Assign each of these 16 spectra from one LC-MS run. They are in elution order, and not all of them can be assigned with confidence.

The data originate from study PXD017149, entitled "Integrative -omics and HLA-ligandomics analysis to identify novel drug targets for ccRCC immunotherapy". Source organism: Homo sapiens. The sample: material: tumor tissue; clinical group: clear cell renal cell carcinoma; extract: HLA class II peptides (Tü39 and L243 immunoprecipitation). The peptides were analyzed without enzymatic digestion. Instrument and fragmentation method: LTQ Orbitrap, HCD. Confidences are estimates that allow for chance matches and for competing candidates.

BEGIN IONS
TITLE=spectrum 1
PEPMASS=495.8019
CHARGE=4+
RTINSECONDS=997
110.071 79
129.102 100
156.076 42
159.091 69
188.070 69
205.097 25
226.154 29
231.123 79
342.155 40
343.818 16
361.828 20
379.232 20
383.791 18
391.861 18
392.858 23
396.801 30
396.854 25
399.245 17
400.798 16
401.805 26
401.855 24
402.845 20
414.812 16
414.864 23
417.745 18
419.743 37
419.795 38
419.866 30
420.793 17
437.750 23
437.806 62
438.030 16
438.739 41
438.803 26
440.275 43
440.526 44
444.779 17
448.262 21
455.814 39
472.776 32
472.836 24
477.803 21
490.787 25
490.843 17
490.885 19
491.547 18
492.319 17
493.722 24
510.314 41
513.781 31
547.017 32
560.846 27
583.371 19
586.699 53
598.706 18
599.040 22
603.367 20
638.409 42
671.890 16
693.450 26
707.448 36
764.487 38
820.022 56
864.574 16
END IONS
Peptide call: ARGPKKHLKRVAAPKHW, 0.90
Modifications: none
Formula: C91H150N32O18
Bond coverage: 7 of 16
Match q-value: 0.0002
Peak annotations: 110.071 (imm(H)), 159.091 (imm(W)), 205.097 (y1), 342.155 (y2), 379.232 (b7-H2O^2), 444.779 (b8^2), 448.262 (y11^3), 491.547 (precursor-NH3^4), 510.314 (b5), 547.017 (b15^3), 603.367 (y10^2), 638.409 (b6), 671.890 (y11^2), 707.448 (b13^2), 820.022 (b15^2)

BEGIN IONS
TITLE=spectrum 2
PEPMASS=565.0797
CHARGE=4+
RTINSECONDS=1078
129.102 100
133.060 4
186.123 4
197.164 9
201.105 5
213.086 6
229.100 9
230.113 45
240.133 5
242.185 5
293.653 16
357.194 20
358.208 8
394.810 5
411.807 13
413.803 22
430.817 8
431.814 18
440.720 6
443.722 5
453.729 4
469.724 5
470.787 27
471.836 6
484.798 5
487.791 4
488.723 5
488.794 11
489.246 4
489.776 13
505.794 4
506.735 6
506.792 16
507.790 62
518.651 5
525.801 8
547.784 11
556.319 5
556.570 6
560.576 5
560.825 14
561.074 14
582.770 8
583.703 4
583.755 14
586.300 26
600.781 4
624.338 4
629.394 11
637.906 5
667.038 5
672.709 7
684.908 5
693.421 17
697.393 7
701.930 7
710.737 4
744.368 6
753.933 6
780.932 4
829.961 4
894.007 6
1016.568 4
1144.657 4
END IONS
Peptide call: KIKKYRLQQAQKGTPMKPN, 0.99
Modifications: none
Formula: C100H173N31O26S
Bond coverage: 9 of 18
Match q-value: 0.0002
From protein: Intercellular adhesion molecule 1 (ICAM1, P05362)
Position in protein: 508-526
Taxon: Homo sapiens
Peak annotations: 133.060 (y1), 213.086 (y2-NH3), 230.113 (y2), 242.185 (b2), 293.653 (y5^2), 357.194 (internal PMK), 358.208 (y3), 489.246 (y4), 560.576 (precursor-H2O^4), 560.825 (precursor-NH3^4), 561.074 (precursor-NH3^4 iso1), 586.300 (y5), 629.394 (b10^2), 672.709 (y17^3), 684.908 (b11-NH3^2), 693.421 (b11^2), 744.368 (y7)

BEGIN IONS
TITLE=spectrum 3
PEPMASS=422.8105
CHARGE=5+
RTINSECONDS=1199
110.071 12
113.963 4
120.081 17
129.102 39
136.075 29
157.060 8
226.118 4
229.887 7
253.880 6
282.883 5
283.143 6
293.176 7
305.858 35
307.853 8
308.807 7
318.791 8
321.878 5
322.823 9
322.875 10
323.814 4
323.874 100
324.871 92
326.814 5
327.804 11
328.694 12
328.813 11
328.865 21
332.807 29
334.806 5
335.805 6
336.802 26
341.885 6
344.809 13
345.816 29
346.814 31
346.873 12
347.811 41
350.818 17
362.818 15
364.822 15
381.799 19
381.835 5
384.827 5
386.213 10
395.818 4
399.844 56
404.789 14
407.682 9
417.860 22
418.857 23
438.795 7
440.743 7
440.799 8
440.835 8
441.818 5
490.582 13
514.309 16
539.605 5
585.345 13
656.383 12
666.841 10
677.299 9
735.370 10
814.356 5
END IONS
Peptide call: SDKYFHARGNYDAAKRGPG, 0.90
Modifications: none
Formula: C92H136N30O28
Bond coverage: 7 of 18
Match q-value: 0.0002
Peak annotations: 110.071 (imm(H)), 120.081 (imm(F)), 136.075 (imm(Y)), 293.176 (y6^2), 328.694 (y7^2), 386.213 (y4), 490.582 (y14^3), 514.309 (y5), 539.605 (y15^3), 585.345 (y6), 656.383 (y7), 666.841 (y13^2), 735.370 (y14^2)

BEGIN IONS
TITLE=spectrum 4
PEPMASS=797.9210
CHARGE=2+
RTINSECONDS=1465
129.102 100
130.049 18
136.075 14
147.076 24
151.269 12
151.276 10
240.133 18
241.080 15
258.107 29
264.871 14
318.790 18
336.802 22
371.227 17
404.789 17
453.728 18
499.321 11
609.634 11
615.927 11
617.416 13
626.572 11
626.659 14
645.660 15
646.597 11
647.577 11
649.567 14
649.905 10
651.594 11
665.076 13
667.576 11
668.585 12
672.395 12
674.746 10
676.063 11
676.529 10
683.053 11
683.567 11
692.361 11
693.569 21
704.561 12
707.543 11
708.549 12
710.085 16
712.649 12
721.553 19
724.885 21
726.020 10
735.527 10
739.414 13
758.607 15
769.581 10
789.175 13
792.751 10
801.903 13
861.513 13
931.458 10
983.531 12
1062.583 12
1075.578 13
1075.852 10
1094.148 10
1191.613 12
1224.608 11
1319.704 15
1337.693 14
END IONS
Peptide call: KELKAYKSELEEQ, 0.99
Modifications: none
Formula: C70H115N17O25
Bond coverage: 6 of 12
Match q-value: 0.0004
From protein: Apolipoprotein E (APOE, P02649)
Position in protein: 87-99
Taxon: Homo sapiens
Peak annotations: 130.049 (y1-NH3), 136.075 (imm(Y)), 147.076 (y1), 240.133 (b2-H2O), 258.107 (y2-H2O), 371.227 (b3), 499.321 (b4), 724.885 (b12^2), 861.513 (b7), 1224.608 (y10), 1319.704 (b11), 1337.693 (y11)

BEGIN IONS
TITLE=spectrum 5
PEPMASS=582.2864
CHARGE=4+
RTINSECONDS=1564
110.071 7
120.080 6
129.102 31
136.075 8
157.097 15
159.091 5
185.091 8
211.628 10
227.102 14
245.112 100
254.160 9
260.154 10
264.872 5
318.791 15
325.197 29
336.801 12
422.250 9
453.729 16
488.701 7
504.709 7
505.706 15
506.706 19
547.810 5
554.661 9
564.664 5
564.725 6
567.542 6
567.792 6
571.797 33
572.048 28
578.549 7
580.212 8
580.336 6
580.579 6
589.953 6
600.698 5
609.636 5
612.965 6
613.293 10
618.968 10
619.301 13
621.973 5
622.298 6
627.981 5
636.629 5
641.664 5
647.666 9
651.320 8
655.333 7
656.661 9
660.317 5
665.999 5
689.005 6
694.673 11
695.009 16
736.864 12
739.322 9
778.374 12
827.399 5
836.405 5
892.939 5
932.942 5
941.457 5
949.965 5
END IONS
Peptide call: SPGKDNYRMKSYKNNALNPE, 0.90
Modifications: none
Formula: C99H156N30O33S
Bond coverage: 4 of 19
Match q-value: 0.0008
From protein: Importin subunit alpha-7 (KPNA6, O60684)
Position in protein: 6-25
Taxon: Homo sapiens
Peak annotations: 136.075 (imm(Y)), 157.097 (a2), 185.091 (b2), 227.102 (y2-H2O), 245.112 (y2), 618.968 (b16^3), 619.301 (b16^3 iso1), 656.661 (b17^3), 694.673 (b18^3), 695.009 (b18^3 iso1)

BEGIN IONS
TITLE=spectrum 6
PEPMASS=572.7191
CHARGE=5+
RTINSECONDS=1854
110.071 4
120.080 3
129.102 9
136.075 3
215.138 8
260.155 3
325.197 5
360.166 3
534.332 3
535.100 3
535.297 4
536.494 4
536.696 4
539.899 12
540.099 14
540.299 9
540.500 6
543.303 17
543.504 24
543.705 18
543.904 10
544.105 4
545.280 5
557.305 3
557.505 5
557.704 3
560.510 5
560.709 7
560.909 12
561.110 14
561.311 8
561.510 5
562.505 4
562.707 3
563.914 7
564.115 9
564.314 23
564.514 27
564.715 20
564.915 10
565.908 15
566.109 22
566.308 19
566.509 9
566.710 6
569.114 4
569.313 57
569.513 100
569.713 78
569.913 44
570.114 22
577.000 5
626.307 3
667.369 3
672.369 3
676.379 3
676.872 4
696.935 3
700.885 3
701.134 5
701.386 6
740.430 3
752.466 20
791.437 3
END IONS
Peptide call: RNTTGTGRMRHLKIVYRRFRHGF, 0.60; anything else, 0.40
Peak annotations: 110.071 (imm(H)), 120.080 (imm(F)), 136.075 (imm(Y)), 360.166 (y3), 569.114 (precursor-H2O^5), 569.313 (precursor-NH3^5), 569.513 (precursor-NH3^5 iso1), 569.713 (precursor-NH3^5 iso2), 569.913 (precursor-NH3^5 iso3), 577.000 (y13^3), 626.307 (b11-NH3^2), 667.369 (y10-NH3^2)

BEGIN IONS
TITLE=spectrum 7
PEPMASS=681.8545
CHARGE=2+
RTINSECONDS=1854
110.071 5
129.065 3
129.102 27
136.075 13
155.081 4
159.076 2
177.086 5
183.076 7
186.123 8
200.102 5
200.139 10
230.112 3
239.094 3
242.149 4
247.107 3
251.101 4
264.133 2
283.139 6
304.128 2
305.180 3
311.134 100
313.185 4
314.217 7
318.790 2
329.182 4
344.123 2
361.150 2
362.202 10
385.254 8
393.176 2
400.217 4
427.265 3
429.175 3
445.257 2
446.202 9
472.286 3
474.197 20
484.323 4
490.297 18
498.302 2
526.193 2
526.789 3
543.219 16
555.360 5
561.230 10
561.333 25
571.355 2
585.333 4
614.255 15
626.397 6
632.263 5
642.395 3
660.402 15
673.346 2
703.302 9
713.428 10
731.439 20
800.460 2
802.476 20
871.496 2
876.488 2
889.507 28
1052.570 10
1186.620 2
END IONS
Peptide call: [Gln->pyro-Glu]-QAQYSAAVAKGKSA, 0.99
Modifications: cyclisation to pyroglutamate on the N-terminus
Formula: C59H95N17O20
Bond coverage: 11 of 13
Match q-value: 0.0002
From protein: Inter-alpha-trypsin inhibitor heavy chain H4 (ITIH4, Q14624)
Position in protein: 102-115
Taxon: Homo sapiens
Peak annotations: 136.075 (imm(Y)), 155.081 (a2), 159.076 (y2-H2O), 177.086 (y2), 183.076 (b2), 186.123 (internal KG), 200.102 (internal AQ), 200.139 (internal AK), 230.112 (internal SAA), 242.149 (internal AAV), 251.101 (internal YS), 283.139 (a3), 305.180 (y3), 311.134 (b3), 313.185 (internal AAVA), 314.217 (internal KGK), 329.182 (internal SAAV), 362.202 (y4), 385.254 (internal AKGK), 393.176 (internal YSAA), 445.257 (y10^2), 446.202 (a4), 472.286 (y5-H2O), 474.197 (b4), 490.297 (y5), 526.789 (y11^2), 543.219 (b5-H2O), 561.230 (b5), 561.333 (y6), 614.255 (b6-H2O), 632.263 (b6), 642.395 (y7-H2O), 660.402 (y7), 703.302 (b7), 713.428 (y8-H2O), 731.439 (y8), 802.476 (y9), 871.496 (y10-H2O), 889.507 (y10), 1052.570 (y11), 1186.620 (b12)

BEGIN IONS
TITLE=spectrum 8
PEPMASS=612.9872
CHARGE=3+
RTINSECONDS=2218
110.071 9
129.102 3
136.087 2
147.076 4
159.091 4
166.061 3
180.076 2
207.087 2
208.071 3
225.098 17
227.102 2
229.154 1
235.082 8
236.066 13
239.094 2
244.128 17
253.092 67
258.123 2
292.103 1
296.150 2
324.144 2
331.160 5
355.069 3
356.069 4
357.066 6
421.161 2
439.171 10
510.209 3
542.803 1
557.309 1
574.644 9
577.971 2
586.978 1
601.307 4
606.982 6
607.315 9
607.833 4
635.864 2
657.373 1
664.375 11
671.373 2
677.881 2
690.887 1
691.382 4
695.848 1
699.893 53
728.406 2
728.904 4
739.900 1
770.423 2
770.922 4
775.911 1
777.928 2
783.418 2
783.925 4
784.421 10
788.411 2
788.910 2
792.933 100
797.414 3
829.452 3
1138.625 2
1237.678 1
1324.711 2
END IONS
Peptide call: DHWALTQRTARAVSPQ, 0.99
Modifications: none
Formula: C79H125N27O24
Bond coverage: 12 of 15
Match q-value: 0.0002
From protein: Leukocyte-associated immunoglobulin-like receptor 1 (LAIR1, Q6GTX8)
Position in protein: 255-270
Taxon: Homo sapiens
Peak annotations: 110.071 (imm(H)), 147.076 (y1), 159.091 (imm(W)), 225.098 (a2), 227.102 (y2-NH3), 235.082 (b2-H2O), 244.128 (y2), 253.092 (b2), 258.123 (internal WA), 296.150 (internal HW-CO), 324.144 (internal HW), 331.160 (y3), 421.161 (b3-H2O), 439.171 (b3), 510.209 (b4), 557.309 (y10^2), 574.644 (y15^3), 606.982 (precursor-H2O^3), 607.315 (precursor-NH3^3), 607.833 (y11^2), 657.373 (y6), 664.375 (y12^2), 690.887 (y13-H2O^2), 691.382 (y13-NH3^2), 695.848 (b12-NH3^2), 699.893 (y13^2), 728.406 (y7), 783.925 (y14-H2O^2), 784.421 (y14-NH3^2), 788.411 (b14-H2O^2), 788.910 (b14-H2O^2 iso1), 792.933 (y14^2), 797.414 (b14^2), 829.452 (y8)

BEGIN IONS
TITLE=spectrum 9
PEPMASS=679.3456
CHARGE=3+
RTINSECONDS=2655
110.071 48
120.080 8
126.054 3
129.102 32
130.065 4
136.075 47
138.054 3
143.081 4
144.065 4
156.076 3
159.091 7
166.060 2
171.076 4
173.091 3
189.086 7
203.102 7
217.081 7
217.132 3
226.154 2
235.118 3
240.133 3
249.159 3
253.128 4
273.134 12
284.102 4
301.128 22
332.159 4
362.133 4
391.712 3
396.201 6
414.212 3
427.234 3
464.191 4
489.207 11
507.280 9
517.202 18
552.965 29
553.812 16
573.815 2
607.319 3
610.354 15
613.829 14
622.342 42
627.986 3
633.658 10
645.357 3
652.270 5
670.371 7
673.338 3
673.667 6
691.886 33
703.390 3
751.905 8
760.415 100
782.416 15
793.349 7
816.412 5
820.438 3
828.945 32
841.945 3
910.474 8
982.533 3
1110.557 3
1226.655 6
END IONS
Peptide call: DTYHYLPFSLPHRRPH, 0.90
Modifications: none
Formula: C95H134N28O23
Bond coverage: 7 of 15
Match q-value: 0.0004
From protein: Clusterin (CLU, P10909)
Position in protein: 202-217
Taxon: Homo sapiens
Peak annotations: 110.071 (imm(H)), 120.080 (imm(F)), 136.075 (imm(Y)), 156.076 (y1), 189.086 (a2), 217.081 (b2), 235.118 (y2-H2O), 253.128 (y2), 273.134 (internal YH-CO), 301.128 (internal YH), 332.159 (internal PFS), 362.133 (b3-H2O), 391.712 (y6-NH3^2), 414.212 (internal HYL), 464.191 (internal YHY), 489.207 (a4), 517.202 (b4), 552.965 (y13^3), 573.815 (y9^2), 607.319 (y14^3), 613.829 (y10-NH3^2), 622.342 (y10^2), 670.371 (y11-NH3^2), 673.338 (precursor-H2O^3), 673.667 (precursor-NH3^3), 751.905 (y12-NH3^2), 760.415 (y12^2), 782.416 (y6-NH3), 793.349 (b6), 820.438 (y13-NH3^2), 828.945 (y13^2), 910.474 (y14^2), 982.533 (y8-NH3), 1226.655 (y10-NH3)

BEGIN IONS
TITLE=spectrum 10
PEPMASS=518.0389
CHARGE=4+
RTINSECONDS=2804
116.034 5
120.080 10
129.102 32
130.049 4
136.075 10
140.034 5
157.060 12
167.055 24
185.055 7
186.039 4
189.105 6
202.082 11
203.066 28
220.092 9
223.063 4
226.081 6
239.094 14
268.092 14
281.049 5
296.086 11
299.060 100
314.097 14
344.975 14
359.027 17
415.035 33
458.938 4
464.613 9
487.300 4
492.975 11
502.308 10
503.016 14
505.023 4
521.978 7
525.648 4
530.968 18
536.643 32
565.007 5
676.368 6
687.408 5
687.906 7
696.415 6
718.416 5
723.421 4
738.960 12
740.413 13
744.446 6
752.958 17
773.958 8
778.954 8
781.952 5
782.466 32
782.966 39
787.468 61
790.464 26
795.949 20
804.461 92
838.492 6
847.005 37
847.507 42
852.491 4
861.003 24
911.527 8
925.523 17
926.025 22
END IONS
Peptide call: KKLRVFVYRNSLCIENS, 0.90
Modifications: none
Formula: C92H153N27O25S
Bond coverage: 6 of 16
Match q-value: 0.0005
From protein: Transforming growth factor-beta-induced protein ig-h3 (TGFBI, Q15582)
Position in protein: 461-477
Taxon: Homo sapiens
Peak annotations: 120.080 (imm(F)), 129.102 (b2^2), 136.075 (imm(Y)), 202.082 (y2-H2O), 203.066 (y2-NH3), 220.092 (y2), 464.613 (b11^3), 502.308 (b12^3), 536.643 (b13^3), 687.408 (b11-H2O^2), 687.906 (b11-NH3^2), 696.415 (b11^2), 744.446 (b12-NH3^2), 752.958 (b12^2), 795.949 (b13-NH3^2), 804.461 (b13^2), 852.491 (b14-NH3^2), 861.003 (b14^2), 925.523 (b15^2), 926.025 (b15^2 iso1)

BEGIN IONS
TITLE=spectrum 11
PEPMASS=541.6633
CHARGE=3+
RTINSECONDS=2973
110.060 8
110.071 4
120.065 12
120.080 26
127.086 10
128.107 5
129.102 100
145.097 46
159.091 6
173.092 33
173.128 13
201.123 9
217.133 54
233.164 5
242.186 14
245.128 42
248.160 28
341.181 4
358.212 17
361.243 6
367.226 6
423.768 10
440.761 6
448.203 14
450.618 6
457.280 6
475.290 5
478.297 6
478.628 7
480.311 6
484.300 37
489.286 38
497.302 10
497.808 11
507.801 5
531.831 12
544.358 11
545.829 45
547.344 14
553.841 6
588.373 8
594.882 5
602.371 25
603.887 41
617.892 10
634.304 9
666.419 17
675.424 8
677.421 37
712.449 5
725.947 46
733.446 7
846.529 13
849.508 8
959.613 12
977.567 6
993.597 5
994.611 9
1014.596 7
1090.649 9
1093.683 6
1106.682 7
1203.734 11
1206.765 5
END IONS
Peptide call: ATPFLVVRHQLLKT, 0.99
Modifications: none
Formula: C76H127N21O18
Bond coverage: 8 of 13
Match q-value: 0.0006
From protein: Cytochrome c oxidase subunit 7C, mitochondrial (COX7C, P15954)
Position in protein: 50-63
Taxon: Homo sapiens
Peak annotations: 110.071 (imm(H)), 120.065 (y1), 120.080 (imm(F)), 145.097 (a2), 173.092 (b2), 248.160 (y2), 358.212 (internal PFL), 361.243 (y3), 457.280 (internal PFLV), 484.300 (y12^3), 497.808 (y8^2), 547.344 (y9^2), 594.882 (y10-H2O^2), 603.887 (y10^2), 677.421 (y11^2), 712.449 (internal PFLVVR), 725.947 (y12^2), 994.611 (y8), 1093.683 (y9), 1206.765 (y10)

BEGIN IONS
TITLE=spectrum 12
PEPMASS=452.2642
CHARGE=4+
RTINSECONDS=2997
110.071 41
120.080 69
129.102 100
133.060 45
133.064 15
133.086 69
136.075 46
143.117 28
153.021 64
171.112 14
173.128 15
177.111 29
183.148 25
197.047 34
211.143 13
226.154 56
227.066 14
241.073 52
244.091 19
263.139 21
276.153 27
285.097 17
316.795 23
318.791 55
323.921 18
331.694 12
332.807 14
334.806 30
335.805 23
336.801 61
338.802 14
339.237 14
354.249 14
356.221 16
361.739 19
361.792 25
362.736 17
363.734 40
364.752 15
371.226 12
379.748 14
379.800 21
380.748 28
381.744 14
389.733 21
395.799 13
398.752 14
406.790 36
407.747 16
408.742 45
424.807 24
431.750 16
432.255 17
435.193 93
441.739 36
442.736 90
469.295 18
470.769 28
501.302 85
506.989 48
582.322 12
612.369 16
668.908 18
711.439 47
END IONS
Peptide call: DQPKLLGIETPLPKKE, 0.90
Modifications: none
Formula: C82H140N20O25
Bond coverage: 5 of 15
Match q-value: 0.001
From protein: Intercellular adhesion molecule 1 (ICAM1, P05362)
Position in protein: 53-68
Taxon: Homo sapiens
Peak annotations: 227.066 (b2-NH3), 244.091 (b2), 276.153 (y2), 356.221 (y6^2), 501.302 (y4), 582.322 (b5), 711.439 (y6)

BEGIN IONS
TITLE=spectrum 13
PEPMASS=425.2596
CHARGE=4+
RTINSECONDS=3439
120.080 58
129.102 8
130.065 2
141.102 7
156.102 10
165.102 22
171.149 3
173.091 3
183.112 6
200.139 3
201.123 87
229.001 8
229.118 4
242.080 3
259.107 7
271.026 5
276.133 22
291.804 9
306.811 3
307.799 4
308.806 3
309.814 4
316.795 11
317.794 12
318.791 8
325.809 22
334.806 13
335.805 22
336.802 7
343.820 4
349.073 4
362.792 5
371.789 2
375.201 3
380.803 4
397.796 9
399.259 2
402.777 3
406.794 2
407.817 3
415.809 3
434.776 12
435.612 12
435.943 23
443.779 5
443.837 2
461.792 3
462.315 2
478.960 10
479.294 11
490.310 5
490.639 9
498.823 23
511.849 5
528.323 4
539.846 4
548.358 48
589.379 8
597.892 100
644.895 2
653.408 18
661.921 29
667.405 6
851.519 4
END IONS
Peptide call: DIFQVVKALRKARPG, 0.99
Modifications: none
Formula: C77H132N24O19
Bond coverage: 10 of 14
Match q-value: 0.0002
From protein: Receptor-type tyrosine-protein phosphatase C (PTPRC, P08575)
Position in protein: 1196-1210
Taxon: Homo sapiens
Peak annotations: 120.080 (imm(F)), 165.102 (y3^2), 173.091 (y2), 200.139 (internal KA), 201.123 (a2), 229.118 (b2), 276.133 (internal FQ), 375.201 (internal FQV), 399.259 (y7^2), 434.776 (y8^2), 490.310 (y9-NH3^2), 490.639 (y13^3), 498.823 (y9^2), 528.323 (y5), 539.846 (y10-NH3^2), 548.358 (y10^2), 589.379 (y11-NH3^2), 597.892 (y11^2), 653.408 (y12-NH3^2), 661.921 (y12^2), 667.405 (y6-NH3), 851.519 (y8-NH3)

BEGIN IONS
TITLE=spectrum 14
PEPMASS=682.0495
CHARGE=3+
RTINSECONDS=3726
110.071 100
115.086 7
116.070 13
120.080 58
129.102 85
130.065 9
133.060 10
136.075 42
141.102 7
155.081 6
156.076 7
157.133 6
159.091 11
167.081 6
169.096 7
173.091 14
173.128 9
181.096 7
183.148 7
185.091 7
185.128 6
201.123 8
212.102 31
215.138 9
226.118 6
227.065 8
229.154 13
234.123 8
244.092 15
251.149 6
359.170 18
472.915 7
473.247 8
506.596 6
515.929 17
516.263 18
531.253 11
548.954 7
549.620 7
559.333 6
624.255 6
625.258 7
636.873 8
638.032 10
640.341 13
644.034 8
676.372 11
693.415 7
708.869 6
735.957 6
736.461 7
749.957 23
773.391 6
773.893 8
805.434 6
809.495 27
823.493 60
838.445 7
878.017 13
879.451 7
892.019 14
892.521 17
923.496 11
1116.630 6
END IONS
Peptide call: KRIVIEYVDRIIFHEN, 0.90
Modifications: none
Formula: C94H150N26O25
Bond coverage: 8 of 15
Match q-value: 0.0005
From protein: Complement factor I (CFI, P05156)
Position in protein: 405-420
Taxon: Homo sapiens
Peak annotations: 110.071 (imm(H)), 120.080 (imm(F)), 133.060 (y1), 136.075 (imm(Y)), 244.092 (y2-H2O), 549.620 (y13^3), 636.873 (b10^2), 676.372 (precursor-NH3^3), 693.415 (b11^2), 749.957 (b12^2), 823.493 (b13^2), 892.019 (b14^2), 892.521 (b14^2 iso1), 1116.630 (b9)

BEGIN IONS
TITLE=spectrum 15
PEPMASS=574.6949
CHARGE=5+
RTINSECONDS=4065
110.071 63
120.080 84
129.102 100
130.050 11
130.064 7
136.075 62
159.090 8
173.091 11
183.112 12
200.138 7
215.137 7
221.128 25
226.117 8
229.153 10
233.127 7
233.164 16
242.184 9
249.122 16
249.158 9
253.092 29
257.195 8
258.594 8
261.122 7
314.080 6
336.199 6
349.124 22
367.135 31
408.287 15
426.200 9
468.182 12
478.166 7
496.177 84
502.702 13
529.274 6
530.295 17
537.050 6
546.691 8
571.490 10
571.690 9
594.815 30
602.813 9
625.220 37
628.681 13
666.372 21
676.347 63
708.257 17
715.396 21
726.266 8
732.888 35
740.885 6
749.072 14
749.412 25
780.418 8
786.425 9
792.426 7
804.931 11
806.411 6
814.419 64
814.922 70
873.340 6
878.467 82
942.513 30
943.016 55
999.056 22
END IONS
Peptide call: HDNEETFLKKYLYEIARRHPYF, 0.99
Modifications: none
Formula: C134H193N35O36
Bond coverage: 14 of 21
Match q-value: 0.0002
From protein: Albumin (ALB, P02768)
Position in protein: 152-173
Taxon: Homo sapiens
Peak annotations: 110.071 (imm(H)), 120.080 (imm(F)), 136.075 (imm(Y)), 221.128 (internal TF-CO), 233.127 (internal PY-CO), 242.184 (internal LK), 249.122 (internal TF), 253.092 (b2), 257.195 (internal KK), 261.122 (internal PY), 349.124 (b3-H2O), 367.135 (b3), 426.200 (y3), 468.182 (a4), 478.166 (b4-H2O), 496.177 (b4), 530.295 (y8^2), 594.815 (y9^2), 625.220 (b5), 628.681 (y14^3), 666.372 (y15^3), 676.347 (y10^2), 708.257 (b6-H2O), 715.396 (y16^3), 726.266 (b6), 732.888 (y11^2), 749.072 (y17^3), 749.412 (y17^3 iso1), 814.419 (y12^2), 814.922 (y12^2 iso1), 873.340 (b7), 878.467 (y13^2), 942.513 (y14^2), 943.016 (y14^2 iso1), 999.056 (y15^2)

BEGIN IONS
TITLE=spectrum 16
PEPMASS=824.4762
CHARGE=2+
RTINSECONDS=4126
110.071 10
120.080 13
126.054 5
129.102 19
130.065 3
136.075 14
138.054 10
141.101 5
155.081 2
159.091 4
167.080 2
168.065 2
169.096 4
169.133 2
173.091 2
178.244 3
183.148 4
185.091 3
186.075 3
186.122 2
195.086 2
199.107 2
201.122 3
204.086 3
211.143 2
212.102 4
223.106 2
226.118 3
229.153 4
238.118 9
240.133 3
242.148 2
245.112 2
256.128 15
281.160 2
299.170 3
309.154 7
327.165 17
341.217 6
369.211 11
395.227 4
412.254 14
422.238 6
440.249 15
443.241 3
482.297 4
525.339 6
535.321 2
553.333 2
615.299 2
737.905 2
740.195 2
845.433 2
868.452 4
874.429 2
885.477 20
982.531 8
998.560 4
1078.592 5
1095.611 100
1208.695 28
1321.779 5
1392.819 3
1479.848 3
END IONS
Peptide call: APSAILPLPGQSVERL, 0.90
Modifications: none
Formula: C74H126N20O22
Bond coverage: 7 of 15
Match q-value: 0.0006
From protein: Inter-alpha-trypsin inhibitor heavy chain H4 (ITIH4, Q14624)
Position in protein: 731-746
Taxon: Homo sapiens
Peak annotations: 141.101 (a2), 155.081 (internal PG), 167.080 (internal PS-H2O), 169.096 (b2), 183.148 (internal LP-CO), 185.091 (internal PS), 211.143 (internal LP), 238.118 (b3-H2O), 256.128 (b3), 299.170 (a4), 309.154 (b4-H2O), 327.165 (b4), 369.211 (internal PSAI), 412.254 (a5), 422.238 (b5-H2O), 440.249 (b5), 443.241 (y8^2), 482.297 (internal PSAIL), 525.339 (a6), 535.321 (b6-H2O), 553.333 (b6), 868.452 (y8-NH3), 885.477 (y8), 998.560 (y9), 1078.592 (y10-NH3), 1095.611 (y10), 1208.695 (y11), 1321.779 (y12), 1392.819 (y13), 1479.848 (y14)